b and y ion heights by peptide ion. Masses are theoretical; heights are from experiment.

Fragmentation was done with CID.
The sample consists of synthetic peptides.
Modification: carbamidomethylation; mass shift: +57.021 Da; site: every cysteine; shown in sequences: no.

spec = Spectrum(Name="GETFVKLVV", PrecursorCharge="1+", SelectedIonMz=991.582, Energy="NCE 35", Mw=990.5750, mz=[288.119, 330.239, 435.187, 458.334, 534.256, 557.402, 662.351, 704.471, 775.435, 805.518, 874.503, 934.561], height=[1, 1, 2, 5, 12, 1, 4, 1, 55, 2, 100, 1], ann=["b3", "y3", "b4", "y4", "b5", "y5", "b6", "y6", "b7", "y7", "b8", "y8"])

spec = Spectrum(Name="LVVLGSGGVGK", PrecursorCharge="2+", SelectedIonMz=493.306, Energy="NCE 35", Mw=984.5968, mz=[147.113, 204.134, 209.126, 213.160, 252.642, 281.153, 303.203, 312.228, 337.695, 360.224, 387.229, 417.246, 425.312, 436.764, 482.334, 504.278, 561.299, 569.366, 626.387, 674.383, 683.409, 773.452, 782.477, 839.499, 872.520], height=[1, 4, 1, 40, 1, 1, 1, 32, 1, 2, 19, 6, 33, 1, 6, 10, 86, 3, 1, 47, 1, 100, 7, 2, 1], ann=["y1", "y2", "y5^2", "b2", "y6^2", "y7^2", "y3", "b3", "y8^2", "y4", "y9^2", "y5", "b4", "y10^2", "b5", "y6", "y7", "b6", "b7", "y8", "b8", "y9", "b9", "b10", "y10"])

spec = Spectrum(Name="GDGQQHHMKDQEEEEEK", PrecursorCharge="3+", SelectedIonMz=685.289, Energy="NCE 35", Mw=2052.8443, mz=[230.077, 276.155, 358.136, 405.198, 446.180, 486.194, 510.227, 518.209, 534.241, 567.741, 582.257, 623.253, 631.770, 647.777, 663.283, 696.292, 716.306, 760.312, 760.813, 792.326, 825.334, 848.865, 889.855, 891.353, 920.384, 954.377, 1019.448, 1035.411, 1134.474, 1163.506, 1262.533, 1294.547], height=[3, 39, 11, 14, 9, 17, 50, 3, 20, 49, 36, 40, 58, 81, 14, 16, 44, 72, 72, 15, 42, 8, 80, 29, 39, 100, 7, 57, 9, 7, 3, 6], ann=["b3", "y2", "b4", "y3", "b8^2", "b5", "b9^2", "y8^2", "y4", "b10^2", "y9^2", "b6", "b11^2", "y10^2", "y5", "b12^2", "y11^2", "b7", "b13^2", "y6", "b14^2", "y13^2", "b15^2", "b8", "y7", "b16^2", "b9", "y8", "b10", "y9", "b11", "y10"])

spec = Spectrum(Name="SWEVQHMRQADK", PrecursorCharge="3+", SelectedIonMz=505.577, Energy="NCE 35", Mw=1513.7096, mz=[147.113, 167.092, 231.121, 262.140, 274.119, 309.172, 333.177, 374.692, 384.177, 403.161, 443.222, 461.235, 527.748, 556.785, 591.777, 617.337, 621.306, 627.296, 630.288, 684.809, 714.346, 748.377, 767.347, 885.436, 898.388, 1013.495, 1054.489], height=[1, 1, 1, 1, 14, 1, 1, 2, 1, 3, 3, 1, 1, 12, 1, 1, 100, 1, 1, 11, 4, 1, 1, 1, 1, 1, 1], ann=["y1", "y3^2", "y4^2", "y2", "b2", "y5^2", "y3", "y6^2", "b6^2", "b3", "y7^2", "y4", "b8^2", "y9^2", "b9^2", "y5", "y10^2", "b10^2", "b5", "b11^2", "y11^2", "y6", "b6", "y7", "b7", "y8", "b8"])

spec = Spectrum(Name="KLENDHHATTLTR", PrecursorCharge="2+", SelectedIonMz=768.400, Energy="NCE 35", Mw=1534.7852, mz=[242.186, 276.167, 371.229, 389.251, 400.225, 437.712, 468.754, 473.230, 485.272, 490.298, 523.754, 526.268, 574.278, 583.289, 591.346, 600.299, 630.820, 647.810, 662.383, 704.352, 737.358, 799.442, 874.417, 936.501, 945.454, 1046.501, 1051.528, 1147.549, 1165.571, 1260.633, 1294.613, 1361.681, 1407.698], height=[1, 2, 4, 4, 1, 1, 10, 1, 2, 9, 1, 2, 4, 19, 17, 49, 2, 18, 39, 44, 38, 46, 18, 100, 10, 5, 10, 5, 16, 3, 3, 5, 1], ann=["b2", "y2", "b3", "y3", "y7^2", "b7^2", "y8^2", "b8^2", "b4", "y4", "b9^2", "y9^2", "b10^2", "y10^2", "y5", "b5", "b11^2", "y11^2", "y6", "y12^2", "b6", "y7", "b7", "y8", "b8", "b9", "y9", "b10", "y10", "b11", "y11", "b12", "y12"])

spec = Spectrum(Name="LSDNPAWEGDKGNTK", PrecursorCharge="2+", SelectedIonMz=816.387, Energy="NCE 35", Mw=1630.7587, mz=[248.160, 316.150, 360.188, 362.203, 419.225, 430.193, 517.749, 527.246, 547.320, 553.267, 598.283, 601.794, 607.278, 658.815, 662.347, 692.810, 716.329, 719.368, 743.334, 759.845, 784.362, 848.411, 913.405, 970.427, 1034.490, 1085.453, 1105.527, 1202.580, 1213.548, 1270.570, 1316.623, 1384.613, 1431.650, 1485.661, 1518.682], height=[2, 2, 1, 2, 19, 12, 3, 2, 57, 8, 11, 39, 1, 100, 8, 1, 36, 54, 5, 26, 21, 50, 16, 2, 61, 32, 19, 74, 6, 3, 3, 8, 2, 5, 1], ann=["y2", "b3", "y7^2", "y3", "y4", "b4", "y9^2", "b5", "y5", "y10^2", "b6", "y11^2", "b11^2", "y12^2", "y6", "b13^2", "y13^2", "y7", "b14^2", "y14^2", "b7", "y8", "b8", "b9", "y9", "b10", "y10", "y11", "b11", "b12", "y12", "b13", "y13", "b14", "y14"])

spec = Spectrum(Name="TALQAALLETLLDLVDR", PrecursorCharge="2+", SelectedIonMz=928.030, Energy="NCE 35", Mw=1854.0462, mz=[286.176, 290.146, 389.214, 414.235, 472.774, 485.272, 502.298, 537.295, 556.309, 617.325, 650.380, 669.393, 721.417, 730.409, 782.477, 785.446, 843.493, 877.507, 911.520, 944.541, 1012.567, 1073.584, 1125.651, 1186.668, 1238.735, 1299.752, 1353.762, 1370.789, 1441.826, 1466.846, 1565.915, 1569.885, 1680.942, 1682.969], height=[1, 8, 18, 2, 1, 6, 30, 4, 12, 100, 3, 79, 3, 73, 37, 9, 80, 2, 34, 46, 15, 71, 19, 52, 44, 23, 15, 17, 10, 15, 22, 2, 3, 1], ann=["b3", "y2", "y3", "b4", "y8^2", "b5", "y4", "y9^2", "b6", "y5", "y11^2", "b7", "y13^2", "y6", "b8", "y14^2", "y7", "y16^2", "b9", "y8", "b10", "y9", "b11", "y10", "b12", "y11", "b13", "y12", "y13", "b14", "b15", "y14", "b16", "y15"])

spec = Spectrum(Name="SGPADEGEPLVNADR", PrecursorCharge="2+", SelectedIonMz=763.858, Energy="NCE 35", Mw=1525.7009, mz=[242.114, 290.146, 313.151, 361.183, 428.178, 457.241, 475.226, 550.273, 557.220, 574.294, 614.242, 643.305, 687.378, 691.831, 720.342, 743.284, 784.431, 840.337, 913.474, 953.421, 970.495, 1052.490, 1099.538, 1166.532, 1214.565, 1237.570, 1285.602, 1352.596, 1382.655], height=[1, 2, 2, 4, 8, 1, 26, 1, 6, 8, 2, 1, 1, 56, 4, 37, 100, 1, 9, 7, 42, 21, 22, 4, 12, 2, 2, 3, 1], ann=["b3", "y2", "b4", "y3", "b5", "y8^2", "y4", "y10^2", "b6", "y5", "b7", "y12^2", "y6", "y13^2", "y14^2", "b8", "y7", "b9", "y8", "b10", "y9", "b11", "y10", "b12", "y11", "b13", "y12", "b14", "y13"])

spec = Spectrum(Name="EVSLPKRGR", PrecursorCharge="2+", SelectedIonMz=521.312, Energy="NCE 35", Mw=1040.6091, mz=[175.119, 229.118, 232.140, 258.672, 307.198, 316.150, 363.740, 388.242, 405.745, 407.256, 429.234, 434.256, 456.791, 516.336, 526.287, 613.389, 654.382, 726.473, 810.483, 813.505, 867.505, 912.574], height=[9, 6, 6, 1, 14, 5, 10, 2, 1, 23, 1, 4, 100, 1, 1, 23, 1, 2, 3, 11, 7, 1], ann=["y1", "b2", "y2", "y4^2", "y5^2", "b3", "y6^2", "y3", "b7^2", "y7^2", "b4", "b8^2", "y8^2", "y4", "b5", "y5", "b6", "y6", "b7", "y7", "b8", "y8"])

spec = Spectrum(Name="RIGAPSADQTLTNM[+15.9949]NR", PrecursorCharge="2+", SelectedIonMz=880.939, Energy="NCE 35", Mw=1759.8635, mz=[270.192, 289.162, 327.214, 398.251, 436.197, 499.257, 550.240, 582.336, 590.275, 606.323, 651.288, 653.373, 682.317, 717.836, 764.372, 768.400, 793.883, 802.888, 865.420, 896.458, 993.478, 997.506, 1108.505, 1110.590, 1179.542, 1211.638, 1325.681, 1363.627, 1434.664, 1472.716, 1491.686, 1586.759, 1604.770], height=[1, 1, 1, 6, 1, 1, 1, 1, 1, 1, 1, 5, 3, 1, 2, 100, 2, 3, 2, 3, 59, 3, 1, 6, 1, 4, 2, 3, 1, 1, 2, 4, 2], ann=["b2", "y2", "b3", "b4", "y3", "b10^2", "y4", "b6", "y10^2", "b12^2", "y5", "b7", "y12^2", "y13^2", "y6", "b8", "b15^2", "y15^2", "y7", "b9", "y8", "b10", "y9", "b11", "y10", "b12", "b13", "y12", "y13", "b14", "y14", "b15", "y15"])

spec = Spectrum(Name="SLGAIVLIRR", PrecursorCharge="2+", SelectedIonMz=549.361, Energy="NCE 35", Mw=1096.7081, mz=[175.119, 201.123, 258.145, 329.182, 331.220, 385.274, 420.793, 442.266, 444.304, 449.303, 505.845, 541.334, 557.388, 654.419, 656.457, 767.503, 769.541, 840.578, 897.599, 923.604, 1010.683], height=[41, 13, 27, 42, 7, 12, 12, 15, 19, 36, 7, 20, 15, 6, 36, 3, 11, 2, 12, 100, 1], ann=["y1", "b2", "b3", "b4", "y2", "y6^2", "y7^2", "b5", "y3", "y8^2", "y9^2", "b6", "y4", "b7", "y5", "b8", "y6", "y7", "y8", "b9", "y9"])

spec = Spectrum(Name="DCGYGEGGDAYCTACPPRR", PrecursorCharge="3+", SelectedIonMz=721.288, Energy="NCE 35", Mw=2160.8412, mz=[214.640, 263.166, 276.065, 331.220, 333.086, 343.182, 378.700, 428.273, 429.224, 496.150, 509.239, 525.326, 553.171, 590.771, 626.290, 682.214, 685.356, 712.314, 739.235, 740.825, 756.393, 796.257, 805.346, 833.857, 857.441, 911.284, 982.321, 994.372, 1017.472, 1023.914, 1145.384, 1180.535, 1251.572, 1305.415, 1406.462, 1477.500, 1637.530, 1666.706], height=[1, 1, 7, 1, 8, 1, 1, 1, 2, 8, 2, 1, 3, 1, 5, 7, 8, 34, 1, 38, 1, 2, 13, 100, 1, 1, 3, 1, 1, 1, 1, 1, 1, 1, 1, 1, 1, 1], ann=["y3^2", "y4^2", "b2", "y2", "b3", "y5^2", "y6^2", "y3", "y7^2", "b4", "y8^2", "y4", "b5", "y9^2", "y10^2", "b6", "y5", "y12^2", "b7", "y13^2", "y6", "b8", "y14^2", "y15^2", "y7", "b9", "b10", "b18^2", "y8", "y18^2", "b11", "y9", "y10", "b12", "b13", "b14", "b15", "y15"])

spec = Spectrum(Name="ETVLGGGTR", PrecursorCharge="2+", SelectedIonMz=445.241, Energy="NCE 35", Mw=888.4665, mz=[175.119, 224.119, 231.098, 276.167, 280.661, 330.166, 330.195, 333.188, 380.719, 390.210, 500.271, 557.293, 560.315, 614.314, 659.383, 715.362, 760.431], height=[15, 1, 9, 12, 11, 38, 38, 34, 2, 74, 7, 2, 100, 2, 26, 1, 1], ann=["y1", "y5^2", "b2", "y2", "y6^2", "b3", "y7^2", "y3", "y8^2", "y4", "b5", "b6", "y6", "b7", "y7", "b8", "y8"])

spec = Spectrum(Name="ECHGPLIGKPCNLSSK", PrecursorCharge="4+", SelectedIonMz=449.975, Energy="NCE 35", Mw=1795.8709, mz=[147.113, 214.073, 234.145, 242.584, 274.656, 290.081, 291.110, 321.177, 330.839, 331.504, 347.652, 363.855, 368.534, 403.197, 404.195, 406.229, 417.199, 427.139, 434.261, 455.213, 457.587, 467.245, 484.161, 495.755, 496.753, 503.273, 521.918, 545.279, 548.304, 550.929, 552.298, 556.617, 581.214, 608.840, 625.294, 657.366, 682.316, 694.298, 708.334, 754.406, 782.374, 805.387, 807.382, 834.421, 933.482, 990.504, 1089.551], height=[1, 1, 1, 1, 1, 1, 1, 3, 1, 1, 2, 1, 8, 2, 3, 1, 1, 2, 3, 1, 1, 2, 1, 60, 54, 1, 1, 1, 1, 1, 100, 2, 1, 4, 1, 1, 1, 1, 1, 1, 1, 5, 1, 1, 1, 1, 1], ann=["y1", "b3^2", "y2", "b4^2", "y5^2", "b2", "b5^2", "y3", "y9^3", "b9^3", "b6^2", "b10^3", "y10^3", "y7^2", "b7^2", "y11^3", "b11^3", "b3", "y4", "b12^3", "y13^3", "y8^2", "b4", "y9^2", "b9^2", "y14^3", "b14^3", "b10^2", "y5", "b15^3", "y10^2", "y15^3", "b5", "y11^2", "b11^2", "y12^2", "b12^2", "b6", "y6", "y14^2", "b14^2", "y7", "b7", "y15^2", "y8", "y9", "b10"])